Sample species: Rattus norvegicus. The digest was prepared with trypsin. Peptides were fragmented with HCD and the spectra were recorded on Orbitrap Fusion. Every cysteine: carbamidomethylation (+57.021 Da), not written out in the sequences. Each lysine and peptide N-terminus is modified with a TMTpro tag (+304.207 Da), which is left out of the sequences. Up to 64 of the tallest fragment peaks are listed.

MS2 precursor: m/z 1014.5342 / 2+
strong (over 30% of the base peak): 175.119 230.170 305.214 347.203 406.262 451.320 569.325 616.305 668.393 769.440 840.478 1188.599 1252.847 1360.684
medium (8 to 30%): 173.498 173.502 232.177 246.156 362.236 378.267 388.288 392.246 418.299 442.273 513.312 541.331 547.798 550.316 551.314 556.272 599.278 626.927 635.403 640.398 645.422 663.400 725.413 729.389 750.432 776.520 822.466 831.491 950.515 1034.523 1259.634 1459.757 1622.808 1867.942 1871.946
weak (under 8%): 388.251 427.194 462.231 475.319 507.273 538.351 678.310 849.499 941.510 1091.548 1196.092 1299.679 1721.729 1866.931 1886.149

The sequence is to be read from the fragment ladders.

Neutral mass 2027.054 Da (precursor m/z 1014.5342, 2+).

The y series is read from the C-terminus and starts from water plus a proton (19.018):
y1 175.119: +156.101 = R
y2 246.156: +71.037 = A
y3 347.203: +101.047 = T
y4 462.231: +115.028 = D
y6 616.305: +154.074 = a gap that fits G + P (order open)
y7 729.389: +113.084 = L/I
y(n) 1034.523: +305.134 = an open gap
y(n) 1091.548: +57.025 = G
y(n) 1188.599: +97.051 = P
y(n) 1259.634: +71.035 = A
y(n) 1360.684: +101.050 = T
y(n) 1459.757: +99.073 = V
y(n) 1622.808: +163.051 = Y
From the last y ion up to MH+: 405.25 = T with the terminal +304.21

b series, N-terminal end first, starting from the mass of a proton (1.007):
b1 406.262: +405.255 = T with the terminal +304.21
b2 569.325: +163.063 = Y
b3 668.393: +99.068 = V
b4 769.440: +101.047 = T
b5 840.478: +71.038 = A
b(n) 1299.679: +459.201 = an open gap

The steps fix TYVTAPG{305.134}L{154.074}DTAR, where a mass stands for residues that they leave open. I and L are not distinguished.

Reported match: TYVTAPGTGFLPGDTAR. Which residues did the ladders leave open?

- TGF: calculated 305.138, observed 305.134
- PG: calculated 154.074, observed 154.074
Calculated mass 2027.065 Da; observed 2027.054 Da.

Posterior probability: 0.99
Interpreted peaks:
175.119: y1
246.156: y2
305.214: tag ion
347.203: y3
378.267: a1
406.262: b1
462.231: y4
541.331: a2
551.314: b2-H2O
569.325: b2
599.278: y6-NH3
616.305: y6
640.398: a3
668.393: b3
729.389: y7
769.440: b4
822.466: b5-H2O
840.478: b5
1034.523: y10
1091.548: y11
1188.599: y12
1259.634: y13
1299.679: b10
1360.684: y14
1459.757: y15
1622.808: y16